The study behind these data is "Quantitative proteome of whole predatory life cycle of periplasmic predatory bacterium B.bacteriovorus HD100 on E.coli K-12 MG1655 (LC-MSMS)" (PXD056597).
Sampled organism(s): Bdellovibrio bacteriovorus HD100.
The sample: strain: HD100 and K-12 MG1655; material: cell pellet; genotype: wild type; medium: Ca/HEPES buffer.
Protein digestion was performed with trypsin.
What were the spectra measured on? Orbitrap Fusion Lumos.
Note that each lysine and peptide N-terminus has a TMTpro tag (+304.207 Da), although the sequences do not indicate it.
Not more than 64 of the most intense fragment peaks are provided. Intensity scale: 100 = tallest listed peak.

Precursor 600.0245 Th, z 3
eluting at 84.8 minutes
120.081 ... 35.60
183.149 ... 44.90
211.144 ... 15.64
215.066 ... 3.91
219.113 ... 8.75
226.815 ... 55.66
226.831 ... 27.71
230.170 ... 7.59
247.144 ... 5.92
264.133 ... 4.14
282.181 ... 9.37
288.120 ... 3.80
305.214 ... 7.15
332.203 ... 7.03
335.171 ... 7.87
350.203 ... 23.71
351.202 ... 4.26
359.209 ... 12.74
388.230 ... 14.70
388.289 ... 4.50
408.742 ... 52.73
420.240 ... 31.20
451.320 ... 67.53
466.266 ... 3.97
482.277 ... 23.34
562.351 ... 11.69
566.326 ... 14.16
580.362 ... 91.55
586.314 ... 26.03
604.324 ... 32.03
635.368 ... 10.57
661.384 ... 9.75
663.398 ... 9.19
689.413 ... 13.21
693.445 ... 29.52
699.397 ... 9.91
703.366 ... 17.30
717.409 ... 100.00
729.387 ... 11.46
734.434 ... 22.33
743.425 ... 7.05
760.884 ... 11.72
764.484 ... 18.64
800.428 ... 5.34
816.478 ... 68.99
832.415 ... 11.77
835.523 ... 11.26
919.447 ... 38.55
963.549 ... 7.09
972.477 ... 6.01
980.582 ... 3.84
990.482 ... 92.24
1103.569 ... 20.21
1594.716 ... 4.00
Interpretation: DPSIVFAAIEK (confidence 99%)
Calculated monoisotopic mass: 1797.0533 Da
Mass error: -0.9 ppm
Intensity explained: 48%
Bond coverage: 9 of 10
Species: Bdellovibrio bacteriovorus
Measured neutral mass: 1797.052 Da
Order taken from the database: P2-S3
Labelled peaks:
- 120.08: Imm-F
- 219.11: internal FA
- 247.14: internal VF
- 305.21: whole tag
- 420.24: b1
- 451.32: y1
- 562.35: y2-H2O
- 580.36: y2
- 586.31: b3-H2O
- 604.32: b3
- 689.41: a4
- 693.45: y3
- 699.40: b4-H2O
- 717.41: b4
- 764.48: y4
- 816.48: b5
- 835.52: y5
- 963.55: b6